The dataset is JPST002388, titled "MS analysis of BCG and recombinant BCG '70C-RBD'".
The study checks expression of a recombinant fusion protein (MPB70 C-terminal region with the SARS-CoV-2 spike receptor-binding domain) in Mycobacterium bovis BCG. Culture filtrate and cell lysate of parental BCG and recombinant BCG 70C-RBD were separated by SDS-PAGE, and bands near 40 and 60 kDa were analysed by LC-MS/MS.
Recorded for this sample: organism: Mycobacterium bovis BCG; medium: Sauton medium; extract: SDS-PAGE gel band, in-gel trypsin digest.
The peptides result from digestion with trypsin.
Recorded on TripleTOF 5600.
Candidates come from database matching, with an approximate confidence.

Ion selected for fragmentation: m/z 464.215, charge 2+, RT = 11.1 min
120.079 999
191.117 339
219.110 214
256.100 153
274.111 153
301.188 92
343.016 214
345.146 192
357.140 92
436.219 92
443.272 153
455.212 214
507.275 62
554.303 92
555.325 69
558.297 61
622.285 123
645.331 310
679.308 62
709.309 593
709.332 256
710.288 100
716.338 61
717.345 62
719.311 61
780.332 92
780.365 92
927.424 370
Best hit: FASDAAM[Oxidation]AK - 0.99
Elemental formula: C39H62N10O14S
Calculated monoisotopic mass: 926.4168 Da
Cleavages seen: 5 of 8
Residues whose order the peaks leave open: D4-A5, A6-M7, A8-K9
Fragment ions: 436.219 [y4] | 622.285 [y6] | 709.309 [y7] | 780.365 [y8] | 219.110 [b2] | 710.288 [b7] | 301.188 [y3-CH4SO] | 191.117 [a2] | 455.212 [prec-H2O 2+] | 927.424 [prec] | 120.079 [immonium F]